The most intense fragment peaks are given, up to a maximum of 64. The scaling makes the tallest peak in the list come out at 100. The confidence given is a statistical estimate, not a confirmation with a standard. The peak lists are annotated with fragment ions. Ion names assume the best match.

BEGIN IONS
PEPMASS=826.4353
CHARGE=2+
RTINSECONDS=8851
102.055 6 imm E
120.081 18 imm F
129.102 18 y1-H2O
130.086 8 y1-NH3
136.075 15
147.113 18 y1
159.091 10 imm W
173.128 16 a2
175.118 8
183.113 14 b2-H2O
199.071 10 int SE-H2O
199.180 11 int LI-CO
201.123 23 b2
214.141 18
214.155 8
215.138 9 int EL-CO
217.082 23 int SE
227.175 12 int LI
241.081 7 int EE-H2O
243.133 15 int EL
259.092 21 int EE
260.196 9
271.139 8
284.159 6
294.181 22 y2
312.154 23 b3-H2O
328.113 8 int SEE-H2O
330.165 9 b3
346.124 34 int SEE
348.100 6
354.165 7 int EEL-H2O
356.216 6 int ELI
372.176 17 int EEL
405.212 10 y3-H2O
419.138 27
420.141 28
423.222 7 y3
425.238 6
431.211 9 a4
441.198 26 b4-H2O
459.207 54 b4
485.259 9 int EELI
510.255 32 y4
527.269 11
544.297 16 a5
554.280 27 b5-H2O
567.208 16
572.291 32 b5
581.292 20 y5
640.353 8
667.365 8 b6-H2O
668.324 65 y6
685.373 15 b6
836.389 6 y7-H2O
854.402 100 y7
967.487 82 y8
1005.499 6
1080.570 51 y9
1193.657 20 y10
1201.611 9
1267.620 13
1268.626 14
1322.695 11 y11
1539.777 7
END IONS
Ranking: {"LSEELILWSASEFK": 0.99}
Modified residues: none
Precursor mass error: +3.4 ppm
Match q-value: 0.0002
Neutral mass: 1650.856 Da

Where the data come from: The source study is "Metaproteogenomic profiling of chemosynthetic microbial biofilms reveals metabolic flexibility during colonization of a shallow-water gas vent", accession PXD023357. Recorded for this sample: organism: microbial mat metagenome (Epsilon- and Gammaproteobacteria); material: filamentous microbial biofilm; setting: shallow-water marine gas vent, about 3 m depth; extract: total protein, Laemmli buffer and urea, in-gel trypsin digest; method: label-free nanoLC-MS/MS, C18, Q Exactive HF, data-dependent acquisition. The protease here was trypsin.